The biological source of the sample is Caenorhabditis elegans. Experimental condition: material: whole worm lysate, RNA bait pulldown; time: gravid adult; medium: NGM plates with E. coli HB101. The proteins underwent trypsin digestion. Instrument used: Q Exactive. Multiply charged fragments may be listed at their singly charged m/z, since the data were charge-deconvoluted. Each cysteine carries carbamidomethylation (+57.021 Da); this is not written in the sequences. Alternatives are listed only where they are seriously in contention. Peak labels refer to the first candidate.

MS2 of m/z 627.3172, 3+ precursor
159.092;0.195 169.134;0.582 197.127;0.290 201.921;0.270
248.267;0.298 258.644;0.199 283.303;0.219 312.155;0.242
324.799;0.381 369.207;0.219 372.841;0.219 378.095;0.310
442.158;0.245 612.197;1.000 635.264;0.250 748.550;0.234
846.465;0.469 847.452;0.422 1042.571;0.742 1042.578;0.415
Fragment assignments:
- y7, 846.465
- y9 +PV, 1042.578
- b3 +DM(ox)D, 378.095
- b5 +YA, 612.197
- internal PVD, 312.155
Suggested sequence: DM(ox)DYAILPVDTQLIEK, probability 90%
PTMs: oxidation on M2 | Formula: C83H134N18O29S | Monoisotopic mass: 1878.9285 Da | Precursor error: +0.7 ppm | Matched intensity: 34% | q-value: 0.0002